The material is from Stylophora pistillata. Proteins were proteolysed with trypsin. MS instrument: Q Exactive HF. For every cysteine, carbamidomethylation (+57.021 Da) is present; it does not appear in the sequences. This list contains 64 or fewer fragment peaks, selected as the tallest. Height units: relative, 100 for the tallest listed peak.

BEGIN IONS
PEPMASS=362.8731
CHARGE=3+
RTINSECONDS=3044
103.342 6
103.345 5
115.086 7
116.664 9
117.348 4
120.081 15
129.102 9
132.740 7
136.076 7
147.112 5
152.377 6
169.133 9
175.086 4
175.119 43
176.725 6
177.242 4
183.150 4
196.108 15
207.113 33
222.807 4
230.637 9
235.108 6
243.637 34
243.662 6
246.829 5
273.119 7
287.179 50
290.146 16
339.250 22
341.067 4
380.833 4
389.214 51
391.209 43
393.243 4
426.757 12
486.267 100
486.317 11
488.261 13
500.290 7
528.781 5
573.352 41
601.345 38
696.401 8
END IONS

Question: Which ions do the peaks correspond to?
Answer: 486.267 y4 | 389.214 y3 | 175.119 y1 | 391.209 b3 | 573.352 a5 | 601.345 b5 | 243.637 y4(2+) | 207.113 a2 | 290.146 y2 | 196.108 b3(2+) | 120.081 F immonium | 488.261 b4 | 426.757 y7(2+) | 696.401 y6 | 500.290 y8(2+) | 273.119 y2-NH3 | 235.108 b2

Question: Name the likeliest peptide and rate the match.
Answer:
1. SFRPLPVDR (almost certain, 99%)

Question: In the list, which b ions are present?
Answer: b2, b3, b4 and b5.

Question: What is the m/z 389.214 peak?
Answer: The ion observed at m/z 389.214 is y3. It represents the last 3 residues (VDR), charge 1+.

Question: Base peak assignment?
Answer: You are looking at y4 at m/z 486.267, which corresponds to the last 4 residues (PVDR), charge 1+.